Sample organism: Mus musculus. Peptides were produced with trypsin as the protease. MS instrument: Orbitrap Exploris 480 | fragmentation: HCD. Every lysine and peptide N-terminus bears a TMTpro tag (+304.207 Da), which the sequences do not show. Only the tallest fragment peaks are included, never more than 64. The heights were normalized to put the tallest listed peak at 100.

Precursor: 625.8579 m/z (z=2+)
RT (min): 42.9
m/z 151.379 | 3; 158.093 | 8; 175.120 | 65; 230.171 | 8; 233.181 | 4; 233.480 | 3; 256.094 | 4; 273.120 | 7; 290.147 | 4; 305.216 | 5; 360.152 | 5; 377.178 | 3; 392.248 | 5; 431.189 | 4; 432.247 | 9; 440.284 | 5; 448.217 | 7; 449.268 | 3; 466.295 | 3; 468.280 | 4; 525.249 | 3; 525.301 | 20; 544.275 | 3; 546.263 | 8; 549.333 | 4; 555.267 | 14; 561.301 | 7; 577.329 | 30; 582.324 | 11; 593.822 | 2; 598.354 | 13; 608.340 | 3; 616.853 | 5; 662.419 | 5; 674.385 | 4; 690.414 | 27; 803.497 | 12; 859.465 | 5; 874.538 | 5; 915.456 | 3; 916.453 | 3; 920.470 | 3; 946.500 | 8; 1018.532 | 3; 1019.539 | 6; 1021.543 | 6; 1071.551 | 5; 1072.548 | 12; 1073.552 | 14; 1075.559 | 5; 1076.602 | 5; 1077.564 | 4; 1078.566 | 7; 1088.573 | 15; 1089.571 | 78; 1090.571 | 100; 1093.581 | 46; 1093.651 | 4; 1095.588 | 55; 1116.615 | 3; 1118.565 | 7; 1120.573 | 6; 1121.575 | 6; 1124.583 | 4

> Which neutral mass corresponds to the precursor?
Using (m/z − 1.00728) × 2, the mass is 1249.701 Da.

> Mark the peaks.
175.120 = y1 | 577.329 = b3 | 690.414 = b4 | 803.497 = b5 | 158.093 = y1-NH3 | 448.217 = y4 | 561.301 = y5 | 273.120 = y2-NH3 | 874.538 = b6 | 616.853 = precursor-H2O++ | 360.152 = y3-NH3 | 392.248 = b1 | 1076.602 = b8 | 305.216 = intact tag | 859.465 = y8 | 662.419 = a4 | 290.147 = y2 | 549.333 = a3 | 674.385 = y6 | 431.189 = y4-NH3 | 449.268 = b2 | 544.275 = y5-NH3 | 377.178 = y3

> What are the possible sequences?
SGQILASDR
Probability correct: 99%

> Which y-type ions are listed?
y1, y2, y3, y4, y5, y6 and y8.